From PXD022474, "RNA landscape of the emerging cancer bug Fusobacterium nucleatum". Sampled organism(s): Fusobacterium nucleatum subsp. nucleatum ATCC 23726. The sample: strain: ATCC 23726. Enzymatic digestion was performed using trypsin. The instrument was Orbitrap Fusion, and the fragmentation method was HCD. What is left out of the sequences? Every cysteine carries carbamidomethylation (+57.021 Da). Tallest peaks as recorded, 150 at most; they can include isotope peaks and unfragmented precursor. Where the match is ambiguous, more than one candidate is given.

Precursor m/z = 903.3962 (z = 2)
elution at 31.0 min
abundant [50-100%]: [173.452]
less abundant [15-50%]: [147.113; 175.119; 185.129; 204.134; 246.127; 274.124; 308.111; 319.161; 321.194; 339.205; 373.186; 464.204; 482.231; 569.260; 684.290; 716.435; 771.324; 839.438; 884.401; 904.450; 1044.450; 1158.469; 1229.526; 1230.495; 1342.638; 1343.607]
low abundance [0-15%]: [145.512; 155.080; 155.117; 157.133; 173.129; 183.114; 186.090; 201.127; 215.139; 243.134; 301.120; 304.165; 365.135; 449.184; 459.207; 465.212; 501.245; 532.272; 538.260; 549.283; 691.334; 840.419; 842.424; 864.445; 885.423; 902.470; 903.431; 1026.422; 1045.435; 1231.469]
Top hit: VGFCIANCLSDSYN(deam)GK
Posterior probability: 98%
Elemental formula: C76H116N20O27S2
Calculated monoisotopic mass: 1804.7760 Da
Precursor error: +1.0 ppm
Intensity explained: 36%
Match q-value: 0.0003
Protein: Oxidoreductase, 2-nitropropane dioxygenase family protein (HMPREF0397_0307, D5RAS2)
Position in protein: 315-330
Fragment assignments: 147.113 = y1, 204.134 = y2, 319.161 = y3, 482.231 = y4, 569.260 = y5, 684.290 = y6, 771.324 = y7, 884.401 = y8, 1044.450 = y9, 1158.469 = y10, 1229.526 = y11, 304.165 = b3, 464.204 = b4, 1026.422 = y9-H2O, 459.207 = internal CIAN, 465.212 = b4 isotope